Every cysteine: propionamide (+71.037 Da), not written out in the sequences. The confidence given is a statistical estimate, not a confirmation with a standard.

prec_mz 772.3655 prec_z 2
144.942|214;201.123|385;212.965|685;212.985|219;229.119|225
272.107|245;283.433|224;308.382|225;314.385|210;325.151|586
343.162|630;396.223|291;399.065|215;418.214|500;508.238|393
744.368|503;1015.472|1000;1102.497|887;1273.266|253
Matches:
  EVNVSPCPTQPCK: firm, 99%
PTMs: only the fixed ones
Elemental formula: C64H106N18O22S2
Monoisotopic mass: 1542.7170 Da
Mass error: -0.4 ppm
Intensity explained: 68%
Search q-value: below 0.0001
Organism: Bos taurus
Neutral mass: 1542.716 Da
Stretches of unproven order: E1-V2, P6-C7, P8-Q10, P11-K13
Fragment matches: 418.214 [y3], 744.368 [y6], 1015.472 [y8], 508.238 [y8^2], 1102.497 [y9], 229.119 [b2], 343.162 [b3], 325.151 [b3-H2O], 201.123 [a2], 272.107 [internal PC]

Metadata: Derived from Bos taurus. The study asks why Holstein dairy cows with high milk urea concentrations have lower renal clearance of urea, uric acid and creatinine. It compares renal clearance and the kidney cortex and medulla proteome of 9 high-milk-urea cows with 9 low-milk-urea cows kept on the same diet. The sample: strain: German Holstein; material: kidney cortex and medulla; medium: total mixed ration, 15% crude protein. Proteins were digested with trypsin. The instrument was Q Exactive HF.